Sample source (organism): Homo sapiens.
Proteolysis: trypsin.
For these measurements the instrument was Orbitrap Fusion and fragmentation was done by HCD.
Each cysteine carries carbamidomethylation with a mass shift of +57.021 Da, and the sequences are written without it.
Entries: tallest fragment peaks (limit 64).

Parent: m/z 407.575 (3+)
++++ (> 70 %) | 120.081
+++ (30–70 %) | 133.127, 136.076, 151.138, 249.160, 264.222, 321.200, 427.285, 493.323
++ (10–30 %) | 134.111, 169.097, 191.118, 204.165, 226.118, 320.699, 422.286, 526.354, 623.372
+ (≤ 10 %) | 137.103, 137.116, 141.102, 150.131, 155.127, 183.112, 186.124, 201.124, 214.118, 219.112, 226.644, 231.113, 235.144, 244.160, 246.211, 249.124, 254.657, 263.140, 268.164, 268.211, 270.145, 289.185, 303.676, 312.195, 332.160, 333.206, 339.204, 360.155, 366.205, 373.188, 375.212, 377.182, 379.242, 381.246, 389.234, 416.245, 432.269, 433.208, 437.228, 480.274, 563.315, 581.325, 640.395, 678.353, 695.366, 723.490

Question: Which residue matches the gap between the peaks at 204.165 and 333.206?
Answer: The gap is 129.041, which matches glutamate (E), residue mass 129.043.

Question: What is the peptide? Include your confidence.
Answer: AK[+4.0251]EFTNVYIK[+4.0251] (prob. 0.99)

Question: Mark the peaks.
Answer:
120.081 → immonium F
133.127 → y1-H2O
134.111 → y1-NH3
136.076 → immonium Y
151.138 → y1
186.124 → int. NV-CO
204.165 → b2
214.118 → int. NV
231.113 → int. FT-H2O
235.144 → int. VY-CO
246.211 → y2-H2O
249.124 → int. FT
263.140 → int. VY
264.222 → y2
320.699 → y5++
333.206 → b3
377.182 → int. NVY
427.285 → y3
480.274 → b4
526.354 → y4
563.315 → b5-H2O
581.325 → b5
623.372 → y5-NH3
640.395 → y5
695.366 → b6

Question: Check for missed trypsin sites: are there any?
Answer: Missed cleavages: none.